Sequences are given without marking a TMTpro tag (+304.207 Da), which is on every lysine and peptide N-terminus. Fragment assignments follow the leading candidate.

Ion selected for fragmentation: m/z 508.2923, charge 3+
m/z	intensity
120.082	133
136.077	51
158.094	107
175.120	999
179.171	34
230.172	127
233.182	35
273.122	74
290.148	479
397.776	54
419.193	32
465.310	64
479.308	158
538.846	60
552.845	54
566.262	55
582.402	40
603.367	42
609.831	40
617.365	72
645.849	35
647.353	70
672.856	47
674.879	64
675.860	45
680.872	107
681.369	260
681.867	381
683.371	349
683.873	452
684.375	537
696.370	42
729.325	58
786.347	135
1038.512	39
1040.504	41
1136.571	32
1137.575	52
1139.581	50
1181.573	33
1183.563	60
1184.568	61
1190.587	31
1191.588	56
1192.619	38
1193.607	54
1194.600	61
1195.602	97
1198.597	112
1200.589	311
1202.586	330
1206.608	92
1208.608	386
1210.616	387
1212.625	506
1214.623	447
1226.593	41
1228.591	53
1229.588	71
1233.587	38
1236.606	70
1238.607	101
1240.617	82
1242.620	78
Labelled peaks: y1 at 175.120, y2 at 290.148, y3 at 419.193, y4 at 566.262, y5 at 729.325, y6 at 786.347, b2++ at 397.776, b3++ at 479.308, b4++ at 552.845, b5++ at 617.365, b6++ at 674.879, y1-NH3 at 158.094, y2-NH3 at 273.122, F immonium at 120.082, Y immonium at 136.077
Putative IDs:
#1 KGYFEDR: 0.99
Modifications: only the fixed ones | Formula: C57[13C]14H109N13[15N]4O19 | Theoretical neutral mass: 1521.8437 Da | Mass error: +7.5 ppm | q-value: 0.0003 | Residues the ladder does not order: none

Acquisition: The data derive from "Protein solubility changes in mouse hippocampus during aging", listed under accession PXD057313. Derived from Mus musculus. The sample: run type: fraction series; material: hippocampus; fraction: 1. The protease used was trypsin. Fragmentation by HCD; spectra measured on Orbitrap Exploris 480.